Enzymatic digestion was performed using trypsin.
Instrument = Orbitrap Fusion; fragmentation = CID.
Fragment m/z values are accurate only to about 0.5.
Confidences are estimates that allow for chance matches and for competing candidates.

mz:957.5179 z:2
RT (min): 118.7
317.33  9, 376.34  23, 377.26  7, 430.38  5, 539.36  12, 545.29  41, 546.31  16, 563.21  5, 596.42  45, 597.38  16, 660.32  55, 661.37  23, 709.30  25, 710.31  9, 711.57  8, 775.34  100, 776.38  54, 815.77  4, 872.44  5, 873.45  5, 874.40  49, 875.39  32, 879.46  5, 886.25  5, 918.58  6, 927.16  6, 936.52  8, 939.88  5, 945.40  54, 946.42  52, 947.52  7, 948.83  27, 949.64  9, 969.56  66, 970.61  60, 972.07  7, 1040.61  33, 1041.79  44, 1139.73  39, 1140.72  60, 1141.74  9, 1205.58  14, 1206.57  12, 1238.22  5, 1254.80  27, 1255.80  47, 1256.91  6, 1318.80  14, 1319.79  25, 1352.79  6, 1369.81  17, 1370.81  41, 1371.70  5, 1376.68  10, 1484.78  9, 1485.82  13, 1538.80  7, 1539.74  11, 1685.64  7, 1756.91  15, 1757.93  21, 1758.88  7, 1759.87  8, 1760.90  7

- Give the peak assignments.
  317.33 b(1); 376.34 y(1); 377.26 y(1) 13C; 430.38 b(2); 539.36 y(2); 545.29 b(3); 546.31 b(3) 13C; 596.42 y(3); 597.38 y(3) 13C; 660.32 b(4); 661.37 b(4) 13C; 709.30 y(4); 710.31 y(4) 13C; 775.34 b(5); 776.38 b(5) 13C; 872.44 y(5); 874.40 b(6); 875.39 b(6) 13C; 945.40 b(7); 948.83 precursor-18(2+); 969.56 y(6); 1040.61 y(7); 1139.73 y(8); 1205.58 b(9); 1206.57 b(9) 13C; 1254.80 y(9); 1318.80 b(10); 1352.79 y(10)-17; 1369.81 y(10); 1484.78 y(11); 1538.80 b(12)

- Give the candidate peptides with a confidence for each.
  [+229.1629]-SLDDDVAPYLGYK[+229.1629], confident

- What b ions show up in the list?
  b1, b2, b3, b4, b5, b6, b7, b9, b10 and b12.

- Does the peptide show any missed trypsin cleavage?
  Missed sites: 0.